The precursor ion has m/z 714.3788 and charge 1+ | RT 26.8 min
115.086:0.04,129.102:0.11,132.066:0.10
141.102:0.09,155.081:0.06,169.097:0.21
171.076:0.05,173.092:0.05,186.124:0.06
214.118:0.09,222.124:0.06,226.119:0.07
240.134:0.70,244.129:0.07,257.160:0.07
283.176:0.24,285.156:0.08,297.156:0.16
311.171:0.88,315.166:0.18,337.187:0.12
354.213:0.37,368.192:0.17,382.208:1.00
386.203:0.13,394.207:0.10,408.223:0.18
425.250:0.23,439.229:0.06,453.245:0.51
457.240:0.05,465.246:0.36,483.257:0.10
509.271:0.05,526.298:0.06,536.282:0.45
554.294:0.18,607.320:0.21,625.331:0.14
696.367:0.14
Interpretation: AAPAAATAA
Chance of being right: 45%
Lower-ranked matches: PAAAAAATA [40%]; AAPAAAATA [10%]
The fragments do not clearly separate these candidates.
Neutral mass: 713.372 Da
Assignments (first sequence): 240.134 (b3), 311.171 (b4), 382.208 (b5), 453.245 (b6), 554.294 (b7), 625.331 (b8), 244.129 (y3-18), 315.166 (y4-18), 386.203 (y5-18), 457.240 (y6-18), 536.282 (b7-18), 607.320 (b8-18), 115.086 (a2), 283.176 (a4), 354.213 (a5), 425.250 (a6), 526.298 (a7), 696.367 (precursor-18), 141.102 (int(AP-28)), 155.081 (int(AT-18)), 169.097 (int(AP)), 173.092 (int(AT)), 214.118 (int(AAA)), 483.257 (int(PAAATA))

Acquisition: organism=Homo sapiens. Sample details: extract: HLA-I bound peptides (immunoprecipitation). Digestion enzyme: none used. Spectra were recorded on Orbitrap Fusion Lumos using HCD fragmentation.